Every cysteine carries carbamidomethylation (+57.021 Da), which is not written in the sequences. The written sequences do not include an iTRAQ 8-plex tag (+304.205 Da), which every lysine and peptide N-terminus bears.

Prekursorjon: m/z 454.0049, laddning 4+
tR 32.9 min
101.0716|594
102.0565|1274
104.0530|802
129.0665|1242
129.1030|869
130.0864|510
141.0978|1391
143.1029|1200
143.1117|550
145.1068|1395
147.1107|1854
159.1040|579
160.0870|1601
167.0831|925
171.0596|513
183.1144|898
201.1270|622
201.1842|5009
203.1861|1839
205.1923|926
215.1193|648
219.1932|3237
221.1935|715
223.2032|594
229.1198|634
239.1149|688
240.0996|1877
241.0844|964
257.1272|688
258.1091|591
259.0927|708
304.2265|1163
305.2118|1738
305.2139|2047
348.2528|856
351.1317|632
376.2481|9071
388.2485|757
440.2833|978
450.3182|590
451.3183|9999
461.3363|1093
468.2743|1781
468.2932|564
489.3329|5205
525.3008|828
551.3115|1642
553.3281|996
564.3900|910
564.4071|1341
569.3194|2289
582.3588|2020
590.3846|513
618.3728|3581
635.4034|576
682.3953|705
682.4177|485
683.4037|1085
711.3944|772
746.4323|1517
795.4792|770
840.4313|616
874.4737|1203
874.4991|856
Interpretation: ALEQQVEEMK [near certain, 99%]
PTMs: only the fixed ones | Calculated monoisotopic mass: 1811.9913 Da | Error: -0.4 ppm | Explained intensity: 41% | Backbone bonds with an ion: 9 of 9 | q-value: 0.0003 | Organism: Mus musculus | Precursor neutral mass: 1811.990 Da | Order not fixed by the main ion series: none
Interpreted peaks: 451.32 y1; 376.25 b1; 489.33 b2; 618.37 b3; 582.36 y2; 305.21 whole tag; 746.43 b4; 461.34 a2; 348.25 a1; 874.50 b5; 104.05 imm(M); 711.39 y3; 840.43 y4; 101.07 imm(Q); 590.38 a3

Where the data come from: Sample origin: Mus musculus. Proteolysis was carried out with trypsin. Acquisition was done on TripleTOF 5600.